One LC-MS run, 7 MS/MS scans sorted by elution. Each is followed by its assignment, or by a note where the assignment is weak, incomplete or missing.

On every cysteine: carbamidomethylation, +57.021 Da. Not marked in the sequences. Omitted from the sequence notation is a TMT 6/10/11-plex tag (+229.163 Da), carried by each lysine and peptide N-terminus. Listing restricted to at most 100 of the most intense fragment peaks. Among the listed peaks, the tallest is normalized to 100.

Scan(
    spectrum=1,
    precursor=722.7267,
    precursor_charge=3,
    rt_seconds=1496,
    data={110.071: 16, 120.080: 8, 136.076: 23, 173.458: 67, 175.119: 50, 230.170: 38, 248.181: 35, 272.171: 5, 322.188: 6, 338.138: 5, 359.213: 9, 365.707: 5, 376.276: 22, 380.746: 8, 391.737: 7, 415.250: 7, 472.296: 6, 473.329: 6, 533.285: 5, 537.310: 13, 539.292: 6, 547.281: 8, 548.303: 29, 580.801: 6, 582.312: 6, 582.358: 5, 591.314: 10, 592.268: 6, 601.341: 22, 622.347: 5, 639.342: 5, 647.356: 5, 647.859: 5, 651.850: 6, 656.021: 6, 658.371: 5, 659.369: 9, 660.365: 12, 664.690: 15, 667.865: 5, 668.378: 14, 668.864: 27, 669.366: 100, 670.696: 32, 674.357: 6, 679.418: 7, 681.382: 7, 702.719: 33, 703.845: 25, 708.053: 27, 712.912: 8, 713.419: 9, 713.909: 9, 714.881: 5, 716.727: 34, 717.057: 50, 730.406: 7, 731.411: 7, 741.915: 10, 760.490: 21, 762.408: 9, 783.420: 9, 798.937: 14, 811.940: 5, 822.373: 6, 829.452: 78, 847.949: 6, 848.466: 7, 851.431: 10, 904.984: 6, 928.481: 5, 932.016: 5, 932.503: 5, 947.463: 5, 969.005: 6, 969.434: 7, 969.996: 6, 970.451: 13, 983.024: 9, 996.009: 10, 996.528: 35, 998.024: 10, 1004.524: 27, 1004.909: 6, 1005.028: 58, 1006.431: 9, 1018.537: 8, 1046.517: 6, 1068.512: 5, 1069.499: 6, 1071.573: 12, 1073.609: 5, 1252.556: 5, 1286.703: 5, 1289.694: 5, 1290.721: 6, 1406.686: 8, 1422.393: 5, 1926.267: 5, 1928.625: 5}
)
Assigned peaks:
  175.119 y1
  230.170 intact tag
  359.213 b1
  380.746 y4++
  472.296 b2
  537.310 y7++
  601.341 b3
  660.365 y9-H2O++
  669.366 y9++
  716.727 p-H2O+++
  717.057 p-NH3+++
  760.490 y4
  783.420 y11++
  829.452 b5
  847.949 y12++
  932.016 b12++
  996.528 b13++
  1073.609 y7
  1406.686 b10
Top hit: EIEIDIEPTDKVER, carrying a sodium ion in place of a proton (+21.982 Da) at an undetermined site, probability 0.90
Observed mass: 2165.158 Da

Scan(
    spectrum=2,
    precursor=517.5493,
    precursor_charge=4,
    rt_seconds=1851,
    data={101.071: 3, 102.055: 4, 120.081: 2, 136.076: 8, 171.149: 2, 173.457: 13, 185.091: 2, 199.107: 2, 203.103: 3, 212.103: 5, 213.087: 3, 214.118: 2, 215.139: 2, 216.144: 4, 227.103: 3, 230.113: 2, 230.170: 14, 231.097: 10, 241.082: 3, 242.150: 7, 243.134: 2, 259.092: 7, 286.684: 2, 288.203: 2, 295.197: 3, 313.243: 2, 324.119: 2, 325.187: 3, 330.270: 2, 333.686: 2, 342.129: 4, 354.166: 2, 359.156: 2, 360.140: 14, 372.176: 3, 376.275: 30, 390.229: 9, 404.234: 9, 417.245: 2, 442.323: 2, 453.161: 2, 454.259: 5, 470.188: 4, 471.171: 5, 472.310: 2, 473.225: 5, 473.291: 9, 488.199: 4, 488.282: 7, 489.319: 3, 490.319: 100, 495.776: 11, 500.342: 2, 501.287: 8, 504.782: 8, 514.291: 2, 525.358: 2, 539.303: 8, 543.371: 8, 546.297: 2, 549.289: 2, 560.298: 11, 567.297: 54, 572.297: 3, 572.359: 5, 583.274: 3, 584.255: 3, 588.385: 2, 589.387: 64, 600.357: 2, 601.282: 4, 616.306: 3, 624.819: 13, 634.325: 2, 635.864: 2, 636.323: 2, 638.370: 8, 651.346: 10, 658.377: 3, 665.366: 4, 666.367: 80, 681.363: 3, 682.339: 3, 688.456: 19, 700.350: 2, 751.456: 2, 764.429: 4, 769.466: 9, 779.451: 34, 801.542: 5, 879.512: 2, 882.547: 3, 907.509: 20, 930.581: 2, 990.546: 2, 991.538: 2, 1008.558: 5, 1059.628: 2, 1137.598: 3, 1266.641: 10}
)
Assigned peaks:
  101.071 Q immonium
  102.055 E immonium
  136.076 Y immonium
  203.103 TE-CO internal
  212.103 QT-H2O internal
  213.087 TE-H2O internal
  214.118 VN internal
  215.139 EL-CO internal
  230.113 QT internal
  230.170 intact tag
  231.097 TE internal
  241.082 EE-H2O internal
  242.150 LQ internal
  243.134 EL internal
  259.092 EE internal
  286.684 y3-NH3++
  295.197 y3++
  342.129 TEE-H2O internal
  354.166 EEL-H2O internal
  359.156 QTE internal
  360.140 TEE internal
  372.176 EEL internal
  376.275 y1
  404.234 b2
  472.310 y2-H2O
  473.225 TEEL internal
  473.291 y2-NH3
  488.199 QTEE internal
  490.319 y2
  539.303 a3
  549.289 b3-H2O
  567.297 b3
  572.359 y3-NH3
  589.387 y3
  635.864 y9-H2O++
  638.370 a4
  666.367 b4
  688.456 y4
  751.456 a5
  779.451 b5
  801.542 y5
  879.512 a6
  907.509 b6
  930.581 y6
  990.546 b7-H2O
  991.538 b7-NH3
  1008.558 b7
  1059.628 y7
  1137.598 b8
  1266.641 b9
Top hit: SSYVLQTEELVVNK, probability 0.99
Chemical formula: C87[13C]8H157N19[15N]2O29
Mass error: +0.8 ppm
Explained intensity: 74%
Bonds covered: 12 of 13
Observed mass: 2066.168 Da
Order taken from the database: S1-S2

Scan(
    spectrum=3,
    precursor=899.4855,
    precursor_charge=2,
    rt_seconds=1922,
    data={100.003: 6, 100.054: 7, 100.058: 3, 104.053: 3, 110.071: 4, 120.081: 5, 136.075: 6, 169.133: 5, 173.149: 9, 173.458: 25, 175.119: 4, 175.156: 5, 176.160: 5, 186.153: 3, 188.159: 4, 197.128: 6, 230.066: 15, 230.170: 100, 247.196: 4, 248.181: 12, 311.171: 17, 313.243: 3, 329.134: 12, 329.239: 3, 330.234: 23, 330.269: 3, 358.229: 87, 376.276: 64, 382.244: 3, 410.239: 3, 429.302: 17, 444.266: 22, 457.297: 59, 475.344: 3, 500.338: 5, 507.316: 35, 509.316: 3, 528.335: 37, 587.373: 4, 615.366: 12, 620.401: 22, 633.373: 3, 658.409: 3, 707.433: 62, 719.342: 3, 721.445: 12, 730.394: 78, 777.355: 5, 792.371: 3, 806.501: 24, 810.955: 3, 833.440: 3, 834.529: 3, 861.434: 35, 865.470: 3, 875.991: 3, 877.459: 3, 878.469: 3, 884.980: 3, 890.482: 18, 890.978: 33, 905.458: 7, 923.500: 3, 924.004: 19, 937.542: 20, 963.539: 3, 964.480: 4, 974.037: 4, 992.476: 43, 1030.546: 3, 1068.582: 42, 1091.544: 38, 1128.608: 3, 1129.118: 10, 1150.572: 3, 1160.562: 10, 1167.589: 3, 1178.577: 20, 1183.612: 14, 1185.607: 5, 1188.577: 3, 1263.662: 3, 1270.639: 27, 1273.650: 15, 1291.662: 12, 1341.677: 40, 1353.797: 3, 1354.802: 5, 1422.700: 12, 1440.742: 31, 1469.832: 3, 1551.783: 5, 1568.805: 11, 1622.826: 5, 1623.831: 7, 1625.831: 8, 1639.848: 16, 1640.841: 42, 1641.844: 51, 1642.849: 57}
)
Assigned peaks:
  104.053 M immonium
  230.170 intact tag
  330.234 a1
  358.229 b1
  376.276 y1
  429.302 a2
  457.297 b2
  500.338 a3
  507.316 y2
  528.335 b3
  587.373 a4
  615.366 b4
  620.401 y3
  707.433 y4
  730.394 b5
  806.501 y5
  833.440 a6
  861.434 b6
  890.482 p-H2O++
  890.978 p-NH3++
  937.542 y6
  964.480 a7
  992.476 b7
  1068.582 y7
  1091.544 b8
  1160.562 b9-H2O
  1178.577 b9
  1183.612 y8
  1263.662 a10
  1270.639 y9
  1273.650 b10-H2O
  1291.662 b10
  1341.677 y10
  1422.700 b11
  1440.742 y11
Top hit: QVASDMMVSLMK, probability 0.99
Chemical formula: C71[13C]8H138N16[15N]2O22S3
Mass error: -2.2 ppm
Explained intensity: 67%
Bonds covered: 11 of 11
Observed mass: 1796.956 Da
Order taken from the database: none

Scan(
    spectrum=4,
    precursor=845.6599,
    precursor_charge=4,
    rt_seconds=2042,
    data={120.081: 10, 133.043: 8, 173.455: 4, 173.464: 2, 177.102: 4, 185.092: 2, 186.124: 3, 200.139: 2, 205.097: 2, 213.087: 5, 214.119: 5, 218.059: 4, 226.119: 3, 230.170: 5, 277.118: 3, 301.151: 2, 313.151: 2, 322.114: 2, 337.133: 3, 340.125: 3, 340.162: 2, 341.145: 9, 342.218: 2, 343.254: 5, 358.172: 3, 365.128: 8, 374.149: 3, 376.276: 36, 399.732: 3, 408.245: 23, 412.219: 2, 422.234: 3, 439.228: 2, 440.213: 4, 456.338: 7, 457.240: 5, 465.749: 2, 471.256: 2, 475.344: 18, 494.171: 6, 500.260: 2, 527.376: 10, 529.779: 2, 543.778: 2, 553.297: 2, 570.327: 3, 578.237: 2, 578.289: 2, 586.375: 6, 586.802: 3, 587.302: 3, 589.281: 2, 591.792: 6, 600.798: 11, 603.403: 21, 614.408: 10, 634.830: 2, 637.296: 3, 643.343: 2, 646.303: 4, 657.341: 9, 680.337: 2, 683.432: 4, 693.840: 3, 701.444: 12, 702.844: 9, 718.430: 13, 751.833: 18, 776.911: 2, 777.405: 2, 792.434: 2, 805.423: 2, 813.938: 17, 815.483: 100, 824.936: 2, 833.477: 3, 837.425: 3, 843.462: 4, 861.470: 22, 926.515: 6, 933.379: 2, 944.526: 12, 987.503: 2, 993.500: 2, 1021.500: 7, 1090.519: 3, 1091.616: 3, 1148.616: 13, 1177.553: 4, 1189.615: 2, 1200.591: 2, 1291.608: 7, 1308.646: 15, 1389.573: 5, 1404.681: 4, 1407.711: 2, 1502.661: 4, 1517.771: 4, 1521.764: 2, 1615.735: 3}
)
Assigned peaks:
  120.081 F immonium
  133.043 C(cam) immonium
  177.102 GF-CO internal
  185.092 PD-CO internal
  186.124 VN-CO internal
  205.097 GF internal
  213.087 PD internal
  214.119 VN internal
  218.059 CG internal
  230.170 intact tag
  277.118 FE internal
  301.151 SVN internal
  341.145 PDQ internal
  343.254 b1
  358.172 GSVN internal
  365.128 CGF internal
  374.149 NVC internal
  376.276 y1
  399.732 y5-NH3++
  408.245 y5++
  440.213 PDQV internal
  456.338 b2
  475.344 y2
  494.171 CGFE internal
  527.376 b3
  586.375 y3-NH3
  603.403 y3
  614.408 b4
  683.432 b5-H2O
  701.444 b5
  718.430 y4
  815.483 y5
  833.477 a6
  843.462 b6-H2O
  861.470 b6
  926.515 y6-H2O
  944.526 y6
  993.500 a7
  1021.500 b7
  1090.519 b8-H3PO4
  1148.616 y8
  1177.553 b9-H3PO4
  1291.608 b10-H3PO4
  1308.646 y9
  1389.573 b10
  1404.681 b11-H3PO4
  1407.711 y10
  1502.661 b11
  1517.771 b12-H3PO4
  1521.764 y11
  1615.735 b12
Top hit: ILASSCCS[Phospho]SNILGSVNVCGFEPDQVK, probability 0.65 / ILASSCCSS[Phospho]NILGSVNVCGFEPDQVK, probability 0.30
Observed mass: 3378.610 Da

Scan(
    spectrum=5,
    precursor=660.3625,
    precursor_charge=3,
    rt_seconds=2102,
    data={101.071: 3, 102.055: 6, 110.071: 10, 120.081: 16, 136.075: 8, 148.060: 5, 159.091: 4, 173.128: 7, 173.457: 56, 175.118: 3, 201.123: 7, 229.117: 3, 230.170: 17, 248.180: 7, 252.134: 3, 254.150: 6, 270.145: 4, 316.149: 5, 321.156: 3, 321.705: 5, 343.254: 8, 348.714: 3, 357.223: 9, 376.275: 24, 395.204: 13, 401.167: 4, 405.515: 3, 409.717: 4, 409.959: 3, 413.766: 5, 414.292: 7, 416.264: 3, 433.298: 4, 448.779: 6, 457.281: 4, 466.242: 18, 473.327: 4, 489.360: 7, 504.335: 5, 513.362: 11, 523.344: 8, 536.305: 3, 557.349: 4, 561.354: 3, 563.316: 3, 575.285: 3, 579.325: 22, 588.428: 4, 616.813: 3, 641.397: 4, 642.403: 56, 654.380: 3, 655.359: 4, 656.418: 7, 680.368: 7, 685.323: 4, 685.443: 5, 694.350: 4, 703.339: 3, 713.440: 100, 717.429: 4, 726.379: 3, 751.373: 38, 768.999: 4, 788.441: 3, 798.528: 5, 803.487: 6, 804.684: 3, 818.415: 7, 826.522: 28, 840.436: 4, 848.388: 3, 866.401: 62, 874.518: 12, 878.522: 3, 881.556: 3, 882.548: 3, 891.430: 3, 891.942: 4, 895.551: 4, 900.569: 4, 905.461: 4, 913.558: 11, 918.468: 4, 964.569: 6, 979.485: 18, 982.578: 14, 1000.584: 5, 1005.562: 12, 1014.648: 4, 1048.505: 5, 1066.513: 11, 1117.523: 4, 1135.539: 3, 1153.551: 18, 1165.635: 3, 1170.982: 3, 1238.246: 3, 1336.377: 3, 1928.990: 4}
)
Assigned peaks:
  102.055 E immonium
  136.075 Y immonium
  173.128 LS-CO internal
  201.123 LS internal
  229.117 VE internal
  230.170 intact tag
  316.149 SLD internal
  321.156 y2-NH3
  343.254 b1
  395.204 y3
  401.167 LDGD internal
  414.292 b2
  466.242 y4
  513.362 b3
  579.325 y5
  642.403 b4
  685.443 a5
  694.350 y6
  713.440 b5
  751.373 y7
  798.528 a6
  826.522 b6
  848.388 y8-H2O
  866.401 y8
  895.551 b7-H2O
  913.558 b7
  979.485 y9
  982.578 b8-H2O
  1000.584 b8
  1048.505 y10-H2O
  1066.513 y10
  1135.539 y11-H2O
  1153.551 y11
Top hit: LAVEALSSLDGDLAGRY, probability 0.99
Chemical formula: C84[13C]4H144N21[15N]O29
Mass error: +4.2 ppm
Explained intensity: 58%
Bonds covered: 14 of 16
Observed mass: 1978.066 Da
Order taken from the database: G15-Y17

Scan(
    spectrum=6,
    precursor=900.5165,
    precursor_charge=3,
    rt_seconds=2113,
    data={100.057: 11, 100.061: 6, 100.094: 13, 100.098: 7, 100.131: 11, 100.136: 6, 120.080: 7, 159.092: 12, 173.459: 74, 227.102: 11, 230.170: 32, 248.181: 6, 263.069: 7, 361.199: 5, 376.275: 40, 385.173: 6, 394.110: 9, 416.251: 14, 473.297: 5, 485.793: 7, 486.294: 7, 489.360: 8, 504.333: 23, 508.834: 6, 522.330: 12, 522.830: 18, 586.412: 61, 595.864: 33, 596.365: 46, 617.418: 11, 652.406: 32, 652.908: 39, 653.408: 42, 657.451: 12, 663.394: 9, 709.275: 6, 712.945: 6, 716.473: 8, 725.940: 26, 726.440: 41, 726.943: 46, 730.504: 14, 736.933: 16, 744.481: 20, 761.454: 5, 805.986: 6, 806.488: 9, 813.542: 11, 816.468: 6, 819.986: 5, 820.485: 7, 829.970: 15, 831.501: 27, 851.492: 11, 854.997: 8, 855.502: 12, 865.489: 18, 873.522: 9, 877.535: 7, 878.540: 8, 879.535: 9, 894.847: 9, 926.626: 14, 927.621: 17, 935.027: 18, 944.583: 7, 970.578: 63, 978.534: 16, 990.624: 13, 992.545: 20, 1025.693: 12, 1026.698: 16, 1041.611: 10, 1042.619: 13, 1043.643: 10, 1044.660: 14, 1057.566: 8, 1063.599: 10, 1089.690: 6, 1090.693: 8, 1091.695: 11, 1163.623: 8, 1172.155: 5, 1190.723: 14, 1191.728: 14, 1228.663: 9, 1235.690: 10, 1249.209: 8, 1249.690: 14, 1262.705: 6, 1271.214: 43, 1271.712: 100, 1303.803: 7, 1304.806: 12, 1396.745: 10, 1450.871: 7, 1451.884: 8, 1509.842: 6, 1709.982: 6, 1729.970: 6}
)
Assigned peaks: none made
Top hit: no confident match
Observed mass: 2698.528 Da

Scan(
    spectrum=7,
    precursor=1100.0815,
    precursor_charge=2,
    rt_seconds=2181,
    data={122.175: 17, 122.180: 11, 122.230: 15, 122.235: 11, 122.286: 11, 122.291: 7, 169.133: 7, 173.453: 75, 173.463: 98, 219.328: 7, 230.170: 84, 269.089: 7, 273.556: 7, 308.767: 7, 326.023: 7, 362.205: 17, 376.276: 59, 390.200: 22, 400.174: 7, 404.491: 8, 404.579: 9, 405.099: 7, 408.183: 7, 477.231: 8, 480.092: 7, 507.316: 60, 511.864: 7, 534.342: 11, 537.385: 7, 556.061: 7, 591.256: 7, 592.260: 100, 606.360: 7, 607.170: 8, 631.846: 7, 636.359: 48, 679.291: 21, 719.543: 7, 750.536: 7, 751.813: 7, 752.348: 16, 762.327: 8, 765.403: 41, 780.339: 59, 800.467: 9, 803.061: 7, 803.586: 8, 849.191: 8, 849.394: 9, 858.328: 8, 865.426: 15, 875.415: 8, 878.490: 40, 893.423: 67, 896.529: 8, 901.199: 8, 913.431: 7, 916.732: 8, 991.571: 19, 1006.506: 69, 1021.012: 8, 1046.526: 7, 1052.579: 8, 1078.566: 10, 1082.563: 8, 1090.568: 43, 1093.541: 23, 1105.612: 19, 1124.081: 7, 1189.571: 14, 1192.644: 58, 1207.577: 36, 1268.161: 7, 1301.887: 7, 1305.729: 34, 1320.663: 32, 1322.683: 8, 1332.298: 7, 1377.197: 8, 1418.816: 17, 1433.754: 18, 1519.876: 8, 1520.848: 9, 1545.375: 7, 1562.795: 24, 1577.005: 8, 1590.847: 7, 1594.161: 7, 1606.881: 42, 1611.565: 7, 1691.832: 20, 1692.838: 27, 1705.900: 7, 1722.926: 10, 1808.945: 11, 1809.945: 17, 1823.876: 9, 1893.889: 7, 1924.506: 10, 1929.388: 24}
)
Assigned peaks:
  230.170 intact tag
  362.205 a1
  376.276 y1
  390.200 b1
  477.231 b2
  507.316 y2
  592.260 b3
  636.359 y3
  679.291 b4
  752.348 a5
  762.327 b5-H2O
  765.403 y4
  780.339 b5
  865.426 a6
  875.415 b6-H2O
  878.490 y5
  893.423 b6
  991.571 y6
  1006.506 b7
  1090.568 p-H2O++
  1093.541 b8
  1105.612 y7
  1189.571 b9-H2O
  1192.644 y8
  1207.577 b9
  1305.729 y9
  1320.663 b10
  1418.816 y10
  1433.754 b11
  1519.876 y11
  1562.795 b12
  1606.881 y12
  1691.832 b13
  1692.838 b13 M+1
  1808.945 y14
  1809.945 y14 M+1
Top hit: CSDSTLLSNLLEEMK with an M+1 precursor, probability 0.99
Chemical formula: C87[13C]8H162N20[15N]2O32S2
Explained intensity: 63%
Bonds covered: 14 of 14
Observed mass: 2198.148 Da (M+1 peak)
Order taken from the database: none

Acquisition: The sample analysed here came from Homo sapiens. Conditions of this sample: material: sperm from semen; clinical group: normal. Proteins were digested with trypsin. Acquisition details: instrument Orbitrap Fusion, fragmentation HCD.